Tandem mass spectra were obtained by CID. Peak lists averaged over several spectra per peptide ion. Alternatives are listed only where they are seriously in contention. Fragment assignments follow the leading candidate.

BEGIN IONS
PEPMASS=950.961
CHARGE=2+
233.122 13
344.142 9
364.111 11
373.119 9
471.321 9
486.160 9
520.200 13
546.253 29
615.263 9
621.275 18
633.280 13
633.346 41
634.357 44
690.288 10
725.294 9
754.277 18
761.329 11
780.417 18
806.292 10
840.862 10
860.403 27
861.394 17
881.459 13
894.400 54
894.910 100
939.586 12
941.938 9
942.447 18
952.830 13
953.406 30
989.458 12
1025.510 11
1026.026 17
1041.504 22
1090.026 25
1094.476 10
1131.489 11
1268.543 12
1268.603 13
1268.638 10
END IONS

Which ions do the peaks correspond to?
633.346 → y5
780.417 → y6 +F
881.459 → y7 +T
1041.504 → y8 +C[Carbamidomethyl]
1268.638 → y11 +GAV
894.400 → y16^2
546.253 → b5
633.280 → b6 +S
690.288 → b7 +G
761.329 → b8 +A
860.403 → b9 +V
1268.543 → b12 +C[Carbamidomethyl]TF
615.263 → b6-H2O
941.938 → precursor-H2O^2
942.447 → precursor-NH3^2
520.200 → int. PGYN[Deamidated]S
861.394 → b9+i
894.910 → y16^2+i

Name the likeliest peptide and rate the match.
LPGYN[Deamidated]SGAVC[Carbamidomethyl]TFPEFLK, 0.99

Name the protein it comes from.
Indole-3-acetaldehyde oxidase (AO1, O23887), residues 210 to 226.

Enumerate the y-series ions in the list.
y5, y6, y7, y8, y11 and y16.

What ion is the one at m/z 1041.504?
m/z 1041.504 is assigned as y8, that is, the last 8 residues (CTFPEFLK), charge 1+.

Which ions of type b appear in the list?
b5, b6, b7, b8, b9 and b12.